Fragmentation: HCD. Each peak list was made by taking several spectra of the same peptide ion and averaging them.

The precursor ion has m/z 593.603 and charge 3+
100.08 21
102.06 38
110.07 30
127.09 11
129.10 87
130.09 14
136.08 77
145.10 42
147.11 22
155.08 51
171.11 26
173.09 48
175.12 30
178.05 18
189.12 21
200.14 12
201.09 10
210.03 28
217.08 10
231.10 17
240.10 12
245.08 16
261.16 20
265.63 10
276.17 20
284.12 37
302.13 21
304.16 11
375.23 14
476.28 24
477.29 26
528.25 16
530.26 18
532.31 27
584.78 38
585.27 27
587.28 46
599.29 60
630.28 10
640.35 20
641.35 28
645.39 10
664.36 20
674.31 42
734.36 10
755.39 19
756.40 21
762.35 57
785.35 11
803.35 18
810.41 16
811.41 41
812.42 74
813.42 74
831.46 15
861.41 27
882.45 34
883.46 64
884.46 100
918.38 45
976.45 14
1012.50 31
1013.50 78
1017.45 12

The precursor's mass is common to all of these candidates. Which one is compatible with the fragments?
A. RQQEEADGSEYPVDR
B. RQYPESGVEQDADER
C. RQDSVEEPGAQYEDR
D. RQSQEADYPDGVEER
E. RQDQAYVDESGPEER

Candidate E.

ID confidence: confident, 99%
Fragment annotation:
102.06: Imm-E
136.08: Imm-Y
175.12: y(1)
265.63: y(4)++
284.12: internal GPE
304.16: y(2)
528.25: b(4)
530.26: y(4)
587.28: y(5)
599.29: b(5)
674.31: y(6)
734.36: a(6)
762.35: b(6)
785.35: y(7)-H2O
803.35: y(7)
861.41: b(7)
918.38: y(8)
976.45: b(8)
1017.45: y(9)